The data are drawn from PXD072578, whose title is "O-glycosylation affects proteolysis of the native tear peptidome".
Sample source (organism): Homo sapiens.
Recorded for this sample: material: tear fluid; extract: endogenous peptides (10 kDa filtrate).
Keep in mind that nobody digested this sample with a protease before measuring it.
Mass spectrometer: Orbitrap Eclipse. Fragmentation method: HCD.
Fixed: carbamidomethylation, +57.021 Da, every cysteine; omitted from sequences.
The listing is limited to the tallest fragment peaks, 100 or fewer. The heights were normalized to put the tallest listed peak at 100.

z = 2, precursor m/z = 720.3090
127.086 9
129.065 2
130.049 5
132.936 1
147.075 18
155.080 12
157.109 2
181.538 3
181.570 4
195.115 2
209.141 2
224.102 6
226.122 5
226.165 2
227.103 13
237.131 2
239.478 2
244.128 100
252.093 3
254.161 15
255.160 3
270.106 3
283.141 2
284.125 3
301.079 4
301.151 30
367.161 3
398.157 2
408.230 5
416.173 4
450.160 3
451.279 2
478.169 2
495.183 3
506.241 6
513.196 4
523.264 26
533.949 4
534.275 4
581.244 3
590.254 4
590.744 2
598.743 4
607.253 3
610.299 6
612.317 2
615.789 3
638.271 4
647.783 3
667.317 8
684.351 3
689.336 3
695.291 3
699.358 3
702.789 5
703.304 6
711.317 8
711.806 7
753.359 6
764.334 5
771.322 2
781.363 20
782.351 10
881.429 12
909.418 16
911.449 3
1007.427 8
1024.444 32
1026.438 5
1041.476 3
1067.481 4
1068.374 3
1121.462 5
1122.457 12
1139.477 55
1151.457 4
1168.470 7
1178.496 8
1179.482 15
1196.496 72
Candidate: RPPGDSGNQDDGPQ, probability 99%
Precursor error: -2.7 ppm | Matched intensity: 81% | Backbone bonds with an ion: 11 of 13 | Species: Homo sapiens | Order not shown by the fragments: R1-P2, P3-G4
Ions assigned: internal PG-CO 127.086; y1-H2O 129.065; y1-NH3 130.049; y1 147.075; internal PG 155.080; internal PP 195.115; a2 226.165; y2-NH3 227.103; b2-NH3 237.131; y2 244.128; b2 254.161; internal PGD 270.106; y3-H2O 283.141; y3-NH3 284.125; y3 301.151; internal PPGD 367.161; b4 408.230; y4 416.173; b5-NH3 506.241; y5-H2O 513.196; b5 523.264; b12 2+ 598.743; b6 610.299; b13-H2O 2+ 638.271; b7 667.317; p-H2O 2+ 711.317; p-NH3 2+ 711.806; a8 753.359; b8-NH3 764.334; b8 781.363; a9 881.429; b9 909.418; b10-NH3 1007.427; b10 1024.444; b11-H2O 1121.462; b11-NH3 1122.457; b11 1139.477; y12-H2O 1168.470; b12-H2O 1178.496; b12-NH3 1179.482; b12 1196.496